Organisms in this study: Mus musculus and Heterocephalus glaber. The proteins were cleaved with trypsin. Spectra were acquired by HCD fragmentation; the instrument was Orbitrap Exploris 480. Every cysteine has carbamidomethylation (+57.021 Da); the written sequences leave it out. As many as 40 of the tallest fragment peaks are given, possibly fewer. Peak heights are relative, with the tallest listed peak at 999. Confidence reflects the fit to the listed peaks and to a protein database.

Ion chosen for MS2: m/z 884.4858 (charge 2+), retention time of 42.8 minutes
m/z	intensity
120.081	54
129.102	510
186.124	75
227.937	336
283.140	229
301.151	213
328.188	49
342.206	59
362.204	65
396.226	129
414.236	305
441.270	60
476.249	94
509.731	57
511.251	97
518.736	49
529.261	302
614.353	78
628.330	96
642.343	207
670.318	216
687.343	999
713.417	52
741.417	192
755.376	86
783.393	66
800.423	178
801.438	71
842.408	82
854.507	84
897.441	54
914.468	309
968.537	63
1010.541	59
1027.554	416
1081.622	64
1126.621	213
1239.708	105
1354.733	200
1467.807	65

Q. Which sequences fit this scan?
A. DGKIDLVINLPNNNTK [almost certain, 99%]

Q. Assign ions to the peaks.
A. 362.204 y3, 476.249 y4, 687.343 y6, 800.423 y7, 914.468 y8, 1027.554 y9, 1126.621 y10, 1239.708 y11, 1354.733 y12, 1467.807 y13, 301.151 b3, 414.236 b4, 529.261 b5, 642.343 b6, 741.417 b7, 854.507 b8, 968.537 b9, 1081.622 b10, 129.102 y1-18, 670.318 y6-17, 783.393 y7-17, 897.441 y8-17, 283.140 b3-18, 396.226 b4-18, 511.251 b5-18, 614.353 a6, 713.417 a7, 186.124 int. GK, 328.188 int. DLV, 441.270 int. IDLV

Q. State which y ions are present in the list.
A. y3, y4, y6, y7, y8, y9, y10, y11, y12 and y13.

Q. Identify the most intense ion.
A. The ion y6 gives the peak at m/z 687.343; it corresponds to the last 6 residues (PNNNTK), charge 1+.

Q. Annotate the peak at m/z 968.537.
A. That peak, m/z 968.537, is b9: the first 9 residues (DGKIDLVIN), charge 1+.

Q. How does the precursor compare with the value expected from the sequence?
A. The computed m/z is 884.4836; the error is therefore +2.5 ppm.